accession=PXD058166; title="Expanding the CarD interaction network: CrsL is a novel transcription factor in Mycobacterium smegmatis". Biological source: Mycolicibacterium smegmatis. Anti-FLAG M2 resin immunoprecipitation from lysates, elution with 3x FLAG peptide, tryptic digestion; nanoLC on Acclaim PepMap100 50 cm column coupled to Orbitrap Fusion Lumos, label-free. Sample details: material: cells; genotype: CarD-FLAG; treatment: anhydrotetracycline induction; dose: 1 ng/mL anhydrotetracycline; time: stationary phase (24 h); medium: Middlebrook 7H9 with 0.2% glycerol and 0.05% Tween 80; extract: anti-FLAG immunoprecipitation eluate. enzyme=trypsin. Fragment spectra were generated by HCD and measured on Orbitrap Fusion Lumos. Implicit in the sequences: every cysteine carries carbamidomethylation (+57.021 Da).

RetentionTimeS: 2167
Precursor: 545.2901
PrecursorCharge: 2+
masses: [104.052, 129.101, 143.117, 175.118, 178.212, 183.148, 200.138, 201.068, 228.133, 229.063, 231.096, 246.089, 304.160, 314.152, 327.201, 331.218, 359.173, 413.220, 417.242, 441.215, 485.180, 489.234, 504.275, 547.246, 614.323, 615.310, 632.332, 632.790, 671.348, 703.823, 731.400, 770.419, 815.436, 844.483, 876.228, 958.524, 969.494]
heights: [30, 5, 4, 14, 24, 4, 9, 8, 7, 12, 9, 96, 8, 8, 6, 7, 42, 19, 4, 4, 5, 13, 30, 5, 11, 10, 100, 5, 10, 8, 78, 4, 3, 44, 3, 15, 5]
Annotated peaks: y1 = 175.118; y2 = 304.160; y3 = 417.242; y4 = 504.275; y5 = 632.332; y6 = 731.400; y7 = 844.483; y8 = 958.524; b2 = 246.089; b3 = 359.173; y5-H2O = 614.323; y5-NH3 = 615.310; b2-NH3 = 229.063; b4-NH3 = 441.215; NL-CO internal = 200.138; NL internal = 228.133; NLV internal = 327.201; imm. M = 104.052
Possible identities:
- MNLVQSIER [99%]
Chemical formula: C45H80N14O15S; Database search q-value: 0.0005; Species: Mycolicibacterium smegmatis; Neutral mass: 1088.566 Da; Residues the ladder does not order: none